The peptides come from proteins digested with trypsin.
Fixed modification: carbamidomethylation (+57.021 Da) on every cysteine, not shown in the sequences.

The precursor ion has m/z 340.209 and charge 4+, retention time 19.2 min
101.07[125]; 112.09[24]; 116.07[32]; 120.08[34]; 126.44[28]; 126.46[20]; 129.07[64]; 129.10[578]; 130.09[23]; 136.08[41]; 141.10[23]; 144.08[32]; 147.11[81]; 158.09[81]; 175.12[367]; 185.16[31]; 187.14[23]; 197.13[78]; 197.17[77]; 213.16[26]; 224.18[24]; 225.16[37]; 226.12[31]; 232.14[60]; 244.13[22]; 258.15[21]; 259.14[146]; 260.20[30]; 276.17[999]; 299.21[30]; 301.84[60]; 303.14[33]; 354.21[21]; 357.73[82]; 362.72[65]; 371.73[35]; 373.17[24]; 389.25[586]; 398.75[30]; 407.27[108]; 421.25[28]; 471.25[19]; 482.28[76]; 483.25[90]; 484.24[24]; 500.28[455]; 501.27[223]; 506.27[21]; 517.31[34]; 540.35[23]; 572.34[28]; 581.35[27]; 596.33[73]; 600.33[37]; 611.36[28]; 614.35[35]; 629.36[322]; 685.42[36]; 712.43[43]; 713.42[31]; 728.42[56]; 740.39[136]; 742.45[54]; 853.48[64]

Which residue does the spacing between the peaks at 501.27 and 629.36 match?
That is a gap of 128.09, so it matches lysine (K) (residue mass 128.09).

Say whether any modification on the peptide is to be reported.
Nope.

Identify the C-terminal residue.
Arginine [R].

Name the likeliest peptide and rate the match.
- KLGSDKIVQITR	very strong

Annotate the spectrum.
imm Q = 101.07, imm R-NH3 = 112.09, b3-H2O 2+ = 141.10, y1-NH3 = 158.09, y1 = 175.12, int(IV-CO) = 185.16, int(IV) = 213.16, b2-H2O = 224.18, b2-NH3 = 225.16, int(DK) = 244.13, y2-H2O = 258.15, y2-NH3 = 259.14, y2 = 276.17, b3 = 299.21, b7-H2O 2+ = 362.72, b7 2+ = 371.73, y3 = 389.25, b5-H2O = 483.25, b5-NH3 = 484.24, y4-NH3 = 500.28, b5 = 501.27, y4 = 517.31, b6-H2O = 611.36, b6 = 629.36, y6-NH3 = 712.43, b7 = 742.45

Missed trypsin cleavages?
Number missed: 2, directly after K1 and K6.

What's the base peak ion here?
m/z: 276.17 | Ion: y2 | Description: the last 2 residues (TR), charge 1+